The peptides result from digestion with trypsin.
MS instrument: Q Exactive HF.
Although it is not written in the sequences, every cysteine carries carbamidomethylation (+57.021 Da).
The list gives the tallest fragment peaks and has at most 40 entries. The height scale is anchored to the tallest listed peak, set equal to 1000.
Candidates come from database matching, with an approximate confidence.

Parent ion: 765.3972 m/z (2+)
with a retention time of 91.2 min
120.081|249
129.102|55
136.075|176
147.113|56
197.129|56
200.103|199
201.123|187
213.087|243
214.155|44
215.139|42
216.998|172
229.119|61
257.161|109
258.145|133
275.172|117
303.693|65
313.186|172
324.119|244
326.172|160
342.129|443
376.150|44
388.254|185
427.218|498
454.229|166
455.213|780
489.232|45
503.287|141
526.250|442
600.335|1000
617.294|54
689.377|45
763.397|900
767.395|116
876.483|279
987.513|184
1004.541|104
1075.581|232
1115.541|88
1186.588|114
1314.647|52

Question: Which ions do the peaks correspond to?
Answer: 129.102 (y1-H2O) | 136.075 (imm(Y)) | 147.113 (y1) | 200.103 (int(AQ)) | 201.123 (int(DI-CO)) | 213.087 (b2) | 229.119 (int(DI)) | 257.161 (y2-H2O) | 258.145 (y2-NH3) | 275.172 (y2) | 313.186 (int(IAQ)) | 324.119 (b3-H2O) | 326.172 (int(PDI)) | 342.129 (b3) | 376.150 (int(YPD)) | 388.254 (y3) | 427.218 (a4) | 454.229 (int(PDIQ)) | 455.213 (b4) | 489.232 (int(IYPD)) | 503.287 (y4) | 526.250 (b5) | 600.335 (y5) | 763.397 (y6) | 767.395 (b7) | 876.483 (y7) | 987.513 (y8-NH3) | 1004.541 (y8) | 1075.581 (y9)

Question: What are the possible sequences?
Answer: [Gln->pyro-Glu]-QTEIAQIYPDIQK [high]